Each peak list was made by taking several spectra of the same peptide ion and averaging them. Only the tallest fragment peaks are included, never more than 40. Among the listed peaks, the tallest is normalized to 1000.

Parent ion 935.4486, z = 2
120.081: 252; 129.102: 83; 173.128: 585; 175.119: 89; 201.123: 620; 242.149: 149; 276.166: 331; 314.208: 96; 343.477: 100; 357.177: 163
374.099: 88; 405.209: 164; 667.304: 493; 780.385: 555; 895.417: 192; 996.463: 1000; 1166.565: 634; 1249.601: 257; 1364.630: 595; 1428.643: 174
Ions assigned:
ion	m/z
imm(F)	120.08
a2	173.13
y1	175.12
b2	201.12
internal LQ	242.15
y2	276.17
b3	314.21
internal LQD	357.18
y3	405.21
y5	667.30
y6	780.39
y7	895.42
y8	996.46
y10	1166.57
y11-64	1249.60
y12-64	1364.63
y12	1428.64
Suggested sequence: SILQDM(+15.99)GITDIFDETR
Chance of being right: 0.99
Also possible: none
Calculated mass: 1868.8826 Da
Explained intensity: 96%
Protein: Serpin B12 (SERPINB12, Q96P63)
Organism: Homo sapiens
Order not shown by the fragments: S1-I2, D5-M6, G7-I8, F12-D13

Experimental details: Taxon: Homo sapiens. Ions fragmented via HCD.